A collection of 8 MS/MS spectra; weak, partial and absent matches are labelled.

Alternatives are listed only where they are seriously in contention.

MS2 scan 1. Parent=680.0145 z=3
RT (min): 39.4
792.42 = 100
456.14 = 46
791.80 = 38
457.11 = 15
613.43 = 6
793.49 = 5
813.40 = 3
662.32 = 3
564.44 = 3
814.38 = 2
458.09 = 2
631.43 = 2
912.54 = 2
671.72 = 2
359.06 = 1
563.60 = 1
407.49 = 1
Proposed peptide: AVHGVEETSSEVK(tmt)PPNE
Confidence: 90%
What each peak is:
y3	359.06
y4	456.14
y5	813.40
b12²⁺	613.43
b13²⁺	791.80
y4 iso1	457.11
y5 iso1	814.38

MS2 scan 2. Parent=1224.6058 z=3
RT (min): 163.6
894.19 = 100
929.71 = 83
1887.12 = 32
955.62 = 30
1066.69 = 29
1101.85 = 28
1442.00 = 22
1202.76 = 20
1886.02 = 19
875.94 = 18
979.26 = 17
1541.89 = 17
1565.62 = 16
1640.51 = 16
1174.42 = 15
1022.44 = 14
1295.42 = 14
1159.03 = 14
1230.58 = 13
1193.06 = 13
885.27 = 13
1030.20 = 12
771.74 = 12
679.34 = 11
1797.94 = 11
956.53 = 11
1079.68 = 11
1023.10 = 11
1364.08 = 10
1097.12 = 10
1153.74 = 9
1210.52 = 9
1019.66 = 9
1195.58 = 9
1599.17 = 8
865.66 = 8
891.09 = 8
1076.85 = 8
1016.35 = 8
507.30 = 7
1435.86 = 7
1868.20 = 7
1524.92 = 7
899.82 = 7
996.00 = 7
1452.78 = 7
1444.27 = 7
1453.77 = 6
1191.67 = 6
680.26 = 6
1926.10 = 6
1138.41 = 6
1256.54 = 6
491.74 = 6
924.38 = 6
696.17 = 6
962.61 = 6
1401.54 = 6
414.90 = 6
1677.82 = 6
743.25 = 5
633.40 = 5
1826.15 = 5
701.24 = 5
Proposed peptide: ENVSILAEDLEGSLASSVAGPNSESM(ox)IFETTTK(tmt)
Confidence: 90%
What each peak is:
y4	679.34
y6	955.62
y13²⁺	865.66
y14²⁺	894.19
y15²⁺	929.71
y16²⁺	979.26
y17²⁺	1022.44
y19²⁺	1101.85
y22²⁺	1230.58
y28²⁺	1565.62
b15	1541.89
b15²⁺	771.74
b19	1886.02
b11-H2O	1195.58
b14-H2O	1452.78
b15-NH3	1524.92
b18-NH3	1797.94
y21-H2O²⁺ or y21-NH3²⁺	1193.06
y4 iso1	680.26
y6 iso1	956.53

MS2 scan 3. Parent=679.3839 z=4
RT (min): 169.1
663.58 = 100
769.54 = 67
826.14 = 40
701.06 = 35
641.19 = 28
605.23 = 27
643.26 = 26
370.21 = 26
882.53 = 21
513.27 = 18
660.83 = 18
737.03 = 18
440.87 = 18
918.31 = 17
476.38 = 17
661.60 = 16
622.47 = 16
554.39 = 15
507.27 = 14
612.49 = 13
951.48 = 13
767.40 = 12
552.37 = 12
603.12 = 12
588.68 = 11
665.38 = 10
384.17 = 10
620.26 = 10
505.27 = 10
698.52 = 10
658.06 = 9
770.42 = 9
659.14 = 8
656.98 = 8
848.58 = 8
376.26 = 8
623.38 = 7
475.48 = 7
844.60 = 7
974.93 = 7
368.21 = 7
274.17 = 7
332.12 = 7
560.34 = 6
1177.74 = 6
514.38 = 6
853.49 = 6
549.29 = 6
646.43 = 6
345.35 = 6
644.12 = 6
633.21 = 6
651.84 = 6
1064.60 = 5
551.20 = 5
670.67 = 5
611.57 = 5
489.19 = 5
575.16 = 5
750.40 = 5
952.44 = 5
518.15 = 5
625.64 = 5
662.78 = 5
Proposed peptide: (tmt)-N(deam)GM(ox)AFLAIIHALRPDLIDMK(tmt)
Confidence: 98%
What each peak is:
y1	376.26
y2	507.27
y3	622.47
y4²⁺	368.21
y5	848.58
y9²⁺	665.38
y10²⁺	701.06
y11²⁺	769.54
y12²⁺	826.14
y13²⁺	882.53
y14²⁺	918.31
y14³⁺	612.49
y15²⁺	974.93
b1	345.35
b3	549.29
b4	620.26
b5	767.40
b6²⁺	440.87
b7	951.48
b7²⁺	476.38
b8	1064.60
b9	1177.74
b10²⁺	658.06
b16³⁺	660.83
b17³⁺	698.52
b18³⁺	737.03
b2-H2O or b5²⁺	384.17
y3 iso1	623.38
b7 iso1	952.44

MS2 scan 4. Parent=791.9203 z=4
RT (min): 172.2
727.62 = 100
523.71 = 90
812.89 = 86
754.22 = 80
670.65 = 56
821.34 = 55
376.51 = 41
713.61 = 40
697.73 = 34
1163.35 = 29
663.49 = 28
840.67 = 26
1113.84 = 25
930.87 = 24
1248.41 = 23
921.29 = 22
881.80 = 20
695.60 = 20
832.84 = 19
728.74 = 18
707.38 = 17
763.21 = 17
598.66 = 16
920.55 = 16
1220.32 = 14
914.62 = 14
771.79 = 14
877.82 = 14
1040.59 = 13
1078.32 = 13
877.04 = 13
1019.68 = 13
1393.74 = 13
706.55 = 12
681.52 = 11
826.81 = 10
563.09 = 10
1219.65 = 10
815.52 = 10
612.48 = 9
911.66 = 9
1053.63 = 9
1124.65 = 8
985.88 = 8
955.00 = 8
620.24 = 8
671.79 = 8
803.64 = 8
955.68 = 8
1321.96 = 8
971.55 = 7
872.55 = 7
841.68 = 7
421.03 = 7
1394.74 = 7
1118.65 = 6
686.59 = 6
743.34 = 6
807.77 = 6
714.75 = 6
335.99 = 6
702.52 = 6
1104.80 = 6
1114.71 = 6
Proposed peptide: TGPAATTLPDGAAAESLVESSEVAVIGFFK(tmt)
Confidence: 99%
What each peak is:
y1	376.51
y2	523.71
y3	670.65
y3²⁺	335.99
y4	727.62
y5	840.67
y5²⁺	421.03
y9²⁺	620.24
y11²⁺	707.38
y12²⁺	771.79
y13²⁺	821.34
y15²⁺	921.29
y16²⁺	985.88
b8	713.61
b12	1053.63
b13	1124.65
b13²⁺	563.09
b14²⁺	598.66
b16²⁺	706.55
b17²⁺	763.21
b18²⁺	812.89
b19²⁺	877.04
b20²⁺	920.55
b23²⁺	1078.32
b24²⁺	1113.84
b25²⁺	1163.35
b27²⁺	1248.41
b28²⁺	1321.96
b8-H2O	695.60
b16-H2O²⁺	697.73
b17-H2O²⁺	754.22
b18-H2O²⁺	803.64
b20-H2O²⁺	911.66
b22-H2O²⁺	1019.68
b24-H2O²⁺	1104.80
y3 iso1	671.79
b8 iso1	714.75
y4 iso1	728.74
y5 iso1	841.68

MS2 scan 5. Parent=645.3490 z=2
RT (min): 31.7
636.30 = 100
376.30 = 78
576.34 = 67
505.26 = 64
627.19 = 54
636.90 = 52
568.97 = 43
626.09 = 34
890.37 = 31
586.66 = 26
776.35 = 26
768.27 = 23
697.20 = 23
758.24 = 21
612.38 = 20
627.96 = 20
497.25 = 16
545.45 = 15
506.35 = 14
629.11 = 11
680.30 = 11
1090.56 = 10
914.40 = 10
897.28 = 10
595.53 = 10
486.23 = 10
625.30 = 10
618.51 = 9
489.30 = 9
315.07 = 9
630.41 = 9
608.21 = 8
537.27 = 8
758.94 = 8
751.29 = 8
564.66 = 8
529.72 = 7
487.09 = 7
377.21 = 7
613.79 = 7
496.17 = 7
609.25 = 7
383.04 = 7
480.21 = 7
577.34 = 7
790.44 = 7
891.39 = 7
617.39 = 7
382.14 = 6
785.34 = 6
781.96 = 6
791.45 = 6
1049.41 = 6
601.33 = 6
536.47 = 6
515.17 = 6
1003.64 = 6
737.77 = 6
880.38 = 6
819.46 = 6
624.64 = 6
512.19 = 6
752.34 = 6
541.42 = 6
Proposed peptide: QASLNEAAEK(tmt)
Confidence: 99%
What each peak is:
y1	376.30
y2	505.26
y3	576.34
y5	776.35
y6	890.37
y7	1003.64
y8	1090.56
b8	785.34
b9	914.40
y4-NH3	630.41
b4-H2O	382.14
b5-H2O	496.17
b5-NH3	497.25
b6-H2O	625.30
b7-NH3	697.20
b8-NH3	768.27
b9-NH3	897.28
a5	486.23
parent-H2O²⁺	636.30
y1 iso1	377.21
y2 iso1	506.35
y3 iso1	577.34
y6 iso1	891.39

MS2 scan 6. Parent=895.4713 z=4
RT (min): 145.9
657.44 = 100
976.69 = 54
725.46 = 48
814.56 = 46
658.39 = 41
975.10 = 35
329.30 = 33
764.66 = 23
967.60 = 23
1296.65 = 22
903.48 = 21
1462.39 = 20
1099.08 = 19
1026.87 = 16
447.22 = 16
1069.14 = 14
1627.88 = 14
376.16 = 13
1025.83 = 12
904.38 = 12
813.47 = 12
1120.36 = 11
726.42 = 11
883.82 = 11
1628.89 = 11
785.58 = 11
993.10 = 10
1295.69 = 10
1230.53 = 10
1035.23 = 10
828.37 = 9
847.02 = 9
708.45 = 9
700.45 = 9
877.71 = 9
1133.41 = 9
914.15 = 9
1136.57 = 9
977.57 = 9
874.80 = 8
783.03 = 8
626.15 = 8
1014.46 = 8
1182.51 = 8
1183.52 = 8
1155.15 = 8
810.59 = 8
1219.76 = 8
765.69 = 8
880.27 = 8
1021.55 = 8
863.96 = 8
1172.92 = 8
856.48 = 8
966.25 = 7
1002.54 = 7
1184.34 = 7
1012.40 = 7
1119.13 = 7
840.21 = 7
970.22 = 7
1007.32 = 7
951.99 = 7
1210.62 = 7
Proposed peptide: IQDVGLVPM(ox)GGVMSGAVPAAAAQEAVEEDIPIAK(tmt)
Confidence: 70%
Not ruled out: IQDVGLVPMGGVM(ox)SGAVPAAAAQEAVEEDIPIAK(tmt) [20%]
Too few site-determining ions to place the modification firmly.
What each peak is, assuming the first:
y1	376.16
y2	447.22
y4	657.44
y7	1014.46
y17²⁺	976.69
b6	626.15
b7	725.46
b12	1182.51
b17	1627.88
b17²⁺	814.56
b23²⁺	1069.14
y17-H2O²⁺	967.60
b7-NH3	708.45
a3 or y4²⁺	329.30
b24²⁺ or y21²⁺	1133.41
b13-H2O or y10-H2O	1295.69
y4 iso1	658.39
b7 iso1	726.42
b17 iso1	1628.89

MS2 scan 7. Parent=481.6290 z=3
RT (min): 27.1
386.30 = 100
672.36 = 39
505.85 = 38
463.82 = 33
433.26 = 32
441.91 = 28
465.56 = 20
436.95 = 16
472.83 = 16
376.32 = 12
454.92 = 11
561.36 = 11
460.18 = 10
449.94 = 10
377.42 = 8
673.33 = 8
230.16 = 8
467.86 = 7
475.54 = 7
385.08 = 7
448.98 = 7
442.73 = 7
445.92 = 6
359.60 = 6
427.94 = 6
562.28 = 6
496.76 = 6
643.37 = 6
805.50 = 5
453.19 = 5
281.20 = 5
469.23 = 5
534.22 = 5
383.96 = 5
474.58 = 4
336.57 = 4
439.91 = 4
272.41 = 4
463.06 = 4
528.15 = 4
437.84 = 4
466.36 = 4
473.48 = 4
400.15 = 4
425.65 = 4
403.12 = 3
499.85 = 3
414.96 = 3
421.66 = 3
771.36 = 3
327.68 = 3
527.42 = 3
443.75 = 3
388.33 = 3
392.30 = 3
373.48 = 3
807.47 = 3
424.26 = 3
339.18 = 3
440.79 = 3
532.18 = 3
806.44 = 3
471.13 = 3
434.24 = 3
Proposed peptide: K(tmt)GEGAPIQGK(tmt)
Confidence: 85%
Not ruled out: (tmt)-KGEGAPIQGK(tmt) [5%]
Too few site-determining ions to place the modification firmly.
What each peak is, assuming the first:
y1	376.32
y2	433.26
y3	561.36
y5²⁺	386.30
b5	672.36
b7²⁺	441.91
b8²⁺	505.85
y2 iso1	434.24
b5 iso1	673.33

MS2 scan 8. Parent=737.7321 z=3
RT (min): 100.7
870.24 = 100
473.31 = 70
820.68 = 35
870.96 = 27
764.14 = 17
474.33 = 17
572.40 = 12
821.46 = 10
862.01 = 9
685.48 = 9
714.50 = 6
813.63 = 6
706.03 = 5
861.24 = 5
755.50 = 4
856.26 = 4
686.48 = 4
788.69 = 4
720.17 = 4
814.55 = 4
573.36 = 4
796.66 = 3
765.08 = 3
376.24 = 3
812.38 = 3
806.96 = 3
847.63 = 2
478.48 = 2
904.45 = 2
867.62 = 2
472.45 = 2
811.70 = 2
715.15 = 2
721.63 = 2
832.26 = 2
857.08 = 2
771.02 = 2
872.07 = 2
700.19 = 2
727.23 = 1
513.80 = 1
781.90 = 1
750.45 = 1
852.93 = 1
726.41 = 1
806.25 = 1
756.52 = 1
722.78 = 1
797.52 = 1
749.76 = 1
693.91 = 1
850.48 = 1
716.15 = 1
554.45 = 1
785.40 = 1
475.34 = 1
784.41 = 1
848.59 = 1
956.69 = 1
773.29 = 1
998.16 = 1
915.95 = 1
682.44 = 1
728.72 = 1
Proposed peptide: FYVAHNQFYEQVLVPK(tmt)
Confidence: 65%
Not ruled out: other [35%]
What each peak is:
y1	376.24
y2	473.31
y3	572.40
y4	685.48
b12²⁺	764.14
b13²⁺	820.68
b14²⁺	870.24
y2 iso1	474.33
y3 iso1	573.36
y4 iso1	686.48

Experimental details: Biological source: Homo sapiens. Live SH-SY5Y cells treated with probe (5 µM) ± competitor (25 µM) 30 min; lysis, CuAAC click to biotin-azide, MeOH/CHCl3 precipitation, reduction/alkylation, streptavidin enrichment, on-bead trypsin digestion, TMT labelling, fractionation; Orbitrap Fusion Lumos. Conditions of this sample: strain: SH-SY5Y; material: cell lysate; extract: streptavidin enrichment of probe-labelled proteins. Cleaved with trypsin. Fragmentation by CID; spectra measured on Orbitrap Fusion Lumos. Expect fragment mass errors of up to 0.5 m/z.